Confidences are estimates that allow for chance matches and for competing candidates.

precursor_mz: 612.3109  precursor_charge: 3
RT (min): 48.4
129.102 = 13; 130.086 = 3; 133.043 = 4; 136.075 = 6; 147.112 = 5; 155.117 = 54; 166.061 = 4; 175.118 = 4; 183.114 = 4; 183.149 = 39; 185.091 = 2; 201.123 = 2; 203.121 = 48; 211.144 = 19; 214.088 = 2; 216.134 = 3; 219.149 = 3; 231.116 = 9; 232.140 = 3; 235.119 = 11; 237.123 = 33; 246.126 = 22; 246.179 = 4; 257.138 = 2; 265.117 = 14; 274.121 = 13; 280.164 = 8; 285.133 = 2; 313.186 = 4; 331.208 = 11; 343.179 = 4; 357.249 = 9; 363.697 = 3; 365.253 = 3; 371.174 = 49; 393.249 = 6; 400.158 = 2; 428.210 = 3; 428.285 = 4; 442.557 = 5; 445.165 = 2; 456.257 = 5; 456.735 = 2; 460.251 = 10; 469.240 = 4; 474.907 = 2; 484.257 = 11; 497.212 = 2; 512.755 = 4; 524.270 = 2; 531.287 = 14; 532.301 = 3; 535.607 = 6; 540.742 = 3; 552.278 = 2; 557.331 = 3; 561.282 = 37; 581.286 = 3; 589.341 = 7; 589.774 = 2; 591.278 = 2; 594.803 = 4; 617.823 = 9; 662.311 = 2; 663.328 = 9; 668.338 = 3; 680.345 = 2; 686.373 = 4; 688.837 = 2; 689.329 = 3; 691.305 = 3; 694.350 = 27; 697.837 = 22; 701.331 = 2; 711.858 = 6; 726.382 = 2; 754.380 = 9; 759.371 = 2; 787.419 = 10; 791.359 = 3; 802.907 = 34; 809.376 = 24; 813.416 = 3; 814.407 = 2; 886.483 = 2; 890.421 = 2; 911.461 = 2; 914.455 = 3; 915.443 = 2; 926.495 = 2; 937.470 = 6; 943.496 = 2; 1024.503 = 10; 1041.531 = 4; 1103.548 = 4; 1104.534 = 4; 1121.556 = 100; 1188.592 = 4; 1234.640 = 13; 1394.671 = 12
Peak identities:
- 133.04: imm. C(cam)
- 136.08: imm. Y
- 175.12: y1
- 183.15: int PI-CO
- 185.09: int PS
- 203.12: a2
- 211.14: int PI
- 216.13: int SK
- 231.12: b2
- 232.14: y2
- 246.13: int IC[Carbamidomethyl]-CO
- 274.12: int IC[Carbamidomethyl]
- 313.19: int PSK
- 331.21: y3
- 371.17: int PIC[Carbamidomethyl]
- 428.21: int PSKD
- 460.25: y4
- 469.24: y8²⁺
- 484.26: int PIC[Carbamidomethyl]L
- 512.76: y9²⁺
- 531.29: y5
- 535.61: y14³⁺
- 552.28: y10-H2O²⁺
- 561.28: y10²⁺
- 591.28: int PSKDY
- 617.82: y11²⁺
- 662.31: int PSKDYA
- 668.34: int PIC[Carbamidomethyl]LPS
- 688.84: y12-H2O²⁺
- 689.33: y12-NH3²⁺
- 694.35: y6
- 697.84: y12²⁺
- 754.38: y13²⁺
- 791.36: y7-H2O
- 802.91: y14²⁺
- 809.38: y7
- 937.47: y8
- 1024.50: y9
- 1103.55: y10-H2O
- 1104.53: y10-NH3
- 1121.56: y10
- 1234.64: y11
- 1394.67: y12
Possible identities:
#1 VMPIC[Carbamidomethyl]LPSKDYAEVGR (confidence 0.70)
#2 VMPIC[Carbamidomethyl]LPSKN[Deamidated]YAEVGR (confidence 0.20)
The fragments do not clearly separate these candidates.
Measured neutral mass: 1833.911 Da

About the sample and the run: The sample material stems from Homo sapiens. Sample conditions: material: urine; method: MStern blot, Q Exactive, 75 min gradient, DDA. The proteins underwent trypsin digestion. MS2 fragmentation method: HCD.